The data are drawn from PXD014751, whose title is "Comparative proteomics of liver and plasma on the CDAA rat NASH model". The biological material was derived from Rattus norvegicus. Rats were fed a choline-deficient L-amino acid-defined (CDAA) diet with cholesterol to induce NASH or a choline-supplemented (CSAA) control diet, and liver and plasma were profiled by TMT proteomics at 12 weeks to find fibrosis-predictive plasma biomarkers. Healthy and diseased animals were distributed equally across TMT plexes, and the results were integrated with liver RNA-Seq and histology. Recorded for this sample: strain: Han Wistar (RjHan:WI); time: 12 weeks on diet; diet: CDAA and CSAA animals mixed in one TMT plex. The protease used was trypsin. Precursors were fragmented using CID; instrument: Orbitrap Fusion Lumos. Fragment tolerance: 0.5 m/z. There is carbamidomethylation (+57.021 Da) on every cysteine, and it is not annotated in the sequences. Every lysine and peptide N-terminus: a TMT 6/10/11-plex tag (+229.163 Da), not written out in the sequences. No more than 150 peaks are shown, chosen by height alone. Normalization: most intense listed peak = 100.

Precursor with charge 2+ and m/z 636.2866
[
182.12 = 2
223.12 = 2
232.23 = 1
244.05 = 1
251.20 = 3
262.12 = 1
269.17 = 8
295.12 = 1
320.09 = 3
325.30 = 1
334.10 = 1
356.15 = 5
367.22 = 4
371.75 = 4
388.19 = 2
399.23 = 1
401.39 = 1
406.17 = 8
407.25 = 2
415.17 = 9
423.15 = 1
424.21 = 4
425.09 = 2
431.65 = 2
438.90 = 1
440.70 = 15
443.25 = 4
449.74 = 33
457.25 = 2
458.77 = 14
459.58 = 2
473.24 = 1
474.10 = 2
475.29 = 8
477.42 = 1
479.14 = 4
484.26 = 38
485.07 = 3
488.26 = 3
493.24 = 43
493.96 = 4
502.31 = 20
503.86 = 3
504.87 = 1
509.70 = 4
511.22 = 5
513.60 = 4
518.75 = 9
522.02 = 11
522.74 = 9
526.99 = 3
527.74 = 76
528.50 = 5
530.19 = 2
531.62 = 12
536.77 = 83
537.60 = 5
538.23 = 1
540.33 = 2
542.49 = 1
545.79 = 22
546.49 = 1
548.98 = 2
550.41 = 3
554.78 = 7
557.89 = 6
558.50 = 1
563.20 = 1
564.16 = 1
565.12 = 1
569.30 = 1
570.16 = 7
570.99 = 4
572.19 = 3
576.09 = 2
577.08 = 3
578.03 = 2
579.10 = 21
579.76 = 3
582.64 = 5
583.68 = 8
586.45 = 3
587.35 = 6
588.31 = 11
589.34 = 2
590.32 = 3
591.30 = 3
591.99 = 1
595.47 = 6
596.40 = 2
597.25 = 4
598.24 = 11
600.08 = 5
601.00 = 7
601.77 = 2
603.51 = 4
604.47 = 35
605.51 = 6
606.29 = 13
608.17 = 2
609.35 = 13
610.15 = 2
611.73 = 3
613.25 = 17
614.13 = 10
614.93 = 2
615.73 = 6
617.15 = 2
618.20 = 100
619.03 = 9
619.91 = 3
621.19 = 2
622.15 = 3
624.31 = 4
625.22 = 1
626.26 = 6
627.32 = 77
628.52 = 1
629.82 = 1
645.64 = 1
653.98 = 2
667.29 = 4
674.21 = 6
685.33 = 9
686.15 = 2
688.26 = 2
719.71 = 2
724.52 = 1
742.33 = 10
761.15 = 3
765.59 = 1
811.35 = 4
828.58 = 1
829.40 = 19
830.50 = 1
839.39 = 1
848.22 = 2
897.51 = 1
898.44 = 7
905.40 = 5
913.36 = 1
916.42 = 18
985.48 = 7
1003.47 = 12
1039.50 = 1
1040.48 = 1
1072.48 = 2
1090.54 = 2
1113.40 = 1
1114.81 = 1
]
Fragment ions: {"269.17": "y2", "356.15": "y3", "367.22": "b1", "415.17": "b7++", "424.21": "b2", "443.25": "y4", "458.77": "b8++", "493.24": "b3-H2O", "502.31": "b9++", "511.22": "b3", "545.79": "b10++", "598.24": "b4", "627.32": "prec-H2O++", "667.29": "b5-H2O", "674.21": "y7", "685.33": "b5", "686.15": "b5 13C", "742.33": "b6", "811.35": "b7-H2O", "829.40": "b7", "830.50": "b7 13C", "848.22": "y9", "898.44": "b8-H2O", "905.40": "y10", "916.42": "b8", "985.48": "b9-H2O", "1003.47": "b9", "1090.54": "b10"}
Best candidate: HGSSSGSSSSY
Chance of being right: 0.99
PTMs: only the fixed ones | Elemental formula: C48[13C]4H79N14[15N]O22 | Mass error: -3.3 ppm | Share of listed intensity explained: 30% | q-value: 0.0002 | Protein: Hornerin (HRNR, Q86YZ3) | Taxon: Homo sapiens | Measured neutral mass: 1270.559 Da | Peptide ends: one end was not made by the enzyme